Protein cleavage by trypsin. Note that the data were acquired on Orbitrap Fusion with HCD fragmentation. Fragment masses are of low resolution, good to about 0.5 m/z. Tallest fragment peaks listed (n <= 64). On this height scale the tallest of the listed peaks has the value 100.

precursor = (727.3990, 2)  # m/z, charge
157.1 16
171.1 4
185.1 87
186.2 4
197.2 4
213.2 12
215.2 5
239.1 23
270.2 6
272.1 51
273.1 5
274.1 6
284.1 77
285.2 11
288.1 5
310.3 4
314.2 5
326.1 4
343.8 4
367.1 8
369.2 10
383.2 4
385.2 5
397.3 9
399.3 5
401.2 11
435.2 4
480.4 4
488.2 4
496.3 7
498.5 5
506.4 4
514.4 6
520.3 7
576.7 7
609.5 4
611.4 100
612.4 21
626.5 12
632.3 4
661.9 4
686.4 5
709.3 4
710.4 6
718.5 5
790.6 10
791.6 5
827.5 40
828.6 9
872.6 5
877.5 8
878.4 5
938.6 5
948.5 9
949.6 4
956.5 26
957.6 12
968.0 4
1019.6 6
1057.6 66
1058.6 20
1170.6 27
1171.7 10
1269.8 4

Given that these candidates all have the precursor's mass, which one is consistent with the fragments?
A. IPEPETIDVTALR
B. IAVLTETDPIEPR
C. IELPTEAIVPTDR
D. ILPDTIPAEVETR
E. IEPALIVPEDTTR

Option B. The counts of b and y ions that match are 1 for A, 13 for B, 1 for C, 1 for D and 1 for E.

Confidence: 99%
Matched peaks: y2 at 272.1, y3 at 401.2, y4 at 514.4, y5 at 611.4, y7 at 827.5, y8 at 956.5, y9 at 1057.6, y10 at 1170.6, y11 at 1269.8, b2 at 185.1, b3 at 284.1, b4 at 397.3, y3-H2O at 383.2, y4-H2O at 496.3, y6-NH3 at 709.3, y11-H2O^2 at 626.5, b5-H2O at 480.4, b6-H2O at 609.5, b7-H2O at 710.4, a4 at 369.2, a2 or y1-H2O at 157.1, prec-H2O^2 at 718.5, y5+i at 612.4, y7+i at 828.6, y8+i at 957.6, y9+i at 1058.6, y10+i at 1171.7